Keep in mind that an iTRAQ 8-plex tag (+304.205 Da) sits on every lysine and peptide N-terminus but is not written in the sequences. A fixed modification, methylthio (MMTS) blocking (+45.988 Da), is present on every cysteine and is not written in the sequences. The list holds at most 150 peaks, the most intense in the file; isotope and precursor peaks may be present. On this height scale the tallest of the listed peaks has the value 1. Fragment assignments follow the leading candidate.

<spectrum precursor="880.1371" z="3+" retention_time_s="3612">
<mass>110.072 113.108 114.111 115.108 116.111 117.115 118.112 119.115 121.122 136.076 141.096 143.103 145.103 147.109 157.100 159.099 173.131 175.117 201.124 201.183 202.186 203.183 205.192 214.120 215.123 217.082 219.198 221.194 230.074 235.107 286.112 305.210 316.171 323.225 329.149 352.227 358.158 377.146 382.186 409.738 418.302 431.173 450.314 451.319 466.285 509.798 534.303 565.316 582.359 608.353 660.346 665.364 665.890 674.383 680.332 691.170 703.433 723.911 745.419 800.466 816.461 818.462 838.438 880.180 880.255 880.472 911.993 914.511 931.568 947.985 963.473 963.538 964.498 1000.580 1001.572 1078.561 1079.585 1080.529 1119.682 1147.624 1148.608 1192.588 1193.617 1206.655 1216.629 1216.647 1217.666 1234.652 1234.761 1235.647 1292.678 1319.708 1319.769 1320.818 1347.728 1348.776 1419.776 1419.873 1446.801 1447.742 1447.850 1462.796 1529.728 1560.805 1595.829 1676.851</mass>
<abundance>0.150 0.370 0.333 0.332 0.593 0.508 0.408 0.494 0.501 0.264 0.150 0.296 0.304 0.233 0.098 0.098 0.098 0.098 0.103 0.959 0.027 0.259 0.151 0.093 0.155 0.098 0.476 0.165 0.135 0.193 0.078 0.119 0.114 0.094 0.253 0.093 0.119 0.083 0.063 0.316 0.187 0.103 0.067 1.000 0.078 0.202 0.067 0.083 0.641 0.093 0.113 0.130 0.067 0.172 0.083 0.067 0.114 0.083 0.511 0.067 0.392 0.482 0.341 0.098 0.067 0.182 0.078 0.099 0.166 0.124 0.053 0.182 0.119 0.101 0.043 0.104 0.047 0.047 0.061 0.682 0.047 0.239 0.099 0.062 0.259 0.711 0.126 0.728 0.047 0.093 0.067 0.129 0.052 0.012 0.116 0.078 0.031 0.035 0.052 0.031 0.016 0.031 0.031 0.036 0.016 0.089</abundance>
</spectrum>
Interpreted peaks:
- 451.319: y1
- 1234.652: b8
- 1216.647: b8-H2O
- 1147.624: b7
- 582.359: y2
- 116.111: reporter ion
- 745.419: y3
- 117.115: reporter ion
- 121.122: reporter ion
- 119.115: reporter ion
- 818.462: b4
- 118.112: reporter ion
- 816.461: y4
- 113.108: reporter ion
- 838.438: b12++
- 114.111: reporter ion
- 115.108: reporter ion
- 409.738: b4++
- 136.076: immonium Y
- 329.149: int. VND
- 1192.588: y7
- 509.798: b6++
- 235.107: int. AY
- 963.538: y5
- 674.383: b9++
- 931.568: b5
- 665.364: b9-H2O++
- 1319.708: p++
- 1347.728: b9
- 703.433: b3
- 1078.561: y6
- 201.124: int. LS
- 1000.580: b6-H2O
- 914.511: b5-NH3
- 217.082: int. SE
- 214.120: int. VN
- 352.227: b3++
- 1235.647: b8 isotope
- 723.911: b10++
- 377.146: int. NDF
- 565.316: b7-H2O++
- 466.285: b5++
- 911.993: b13++
- 800.466: b4-H2O
- 1446.801: b10
- 1080.529: y16-H2O++
Leading candidate: RLEDLSESIVNDFAYMK
Assignment confidence: near certain, 99%
Mods: only the fixed ones; Elemental formula: C103[13C]14H188N28[15N]2O36S; Monoisotopic mass: 2637.3934 Da; Precursor error: -1.5 ppm; Matched intensity: 64%; Taxon: Homo sapiens; Order not shown by the fragments: R1-E3

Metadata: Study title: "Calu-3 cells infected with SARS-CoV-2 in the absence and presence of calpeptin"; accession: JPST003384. The origin of the sample is Homo sapiens. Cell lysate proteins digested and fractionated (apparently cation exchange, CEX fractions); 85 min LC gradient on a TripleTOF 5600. Recorded for this sample: strain: Calu-3; material: cells. Proteins were cut into peptides with trypsin. MS used: TripleTOF 5600.